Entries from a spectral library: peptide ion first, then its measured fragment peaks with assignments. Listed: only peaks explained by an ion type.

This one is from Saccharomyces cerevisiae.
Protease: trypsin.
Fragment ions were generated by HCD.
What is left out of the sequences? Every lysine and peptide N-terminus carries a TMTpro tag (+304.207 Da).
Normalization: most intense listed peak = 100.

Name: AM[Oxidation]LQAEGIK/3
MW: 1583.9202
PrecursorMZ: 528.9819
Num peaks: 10
305.21 14 intact tag
376.25 27 b1
451.32 100 y1
459.29 7 b2-CH4SO
523.29 66 b2
564.40 11 y2
621.43 28 y3
636.37 26 b3
750.47 9 y4
821.50 9 y5
Match confidence: secure

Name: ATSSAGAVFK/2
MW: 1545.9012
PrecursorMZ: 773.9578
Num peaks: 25
305.21 28 intact tag
348.26 18 a1
376.25 63 b1
451.32 65 y1
477.30 27 b2
564.33 22 b3
598.39 80 y2
633.35 8 b4-H2O
651.36 28 b4
694.40 9 a5
697.46 38 y3
722.40 32 b5
764.95 10 precursor-H2O^2
768.49 15 y4
779.42 39 b6
822.46 17 a7
825.52 44 y5
850.46 100 b7
896.55 27 y6
921.53 10 a8
949.53 99 b8
983.58 19 y7
1070.61 21 y8
1096.59 40 b9
1171.66 31 y9
Match confidence: secure

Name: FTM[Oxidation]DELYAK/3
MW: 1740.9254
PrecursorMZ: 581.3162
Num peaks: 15
136.08 70 Imm-Y
305.21 17 intact tag
451.32 100 y1
452.28 23 b1
522.36 72 y2
535.32 11 b2-H2O
553.33 21 b2
685.42 31 y3
700.37 17 b3
751.40 10 b4-CH4SO
815.39 23 b4
880.44 14 b5-CH4SO
881.44 16 b5-CH4SO isotope
944.44 37 b5
945.44 43 b5 isotope
Match confidence: secure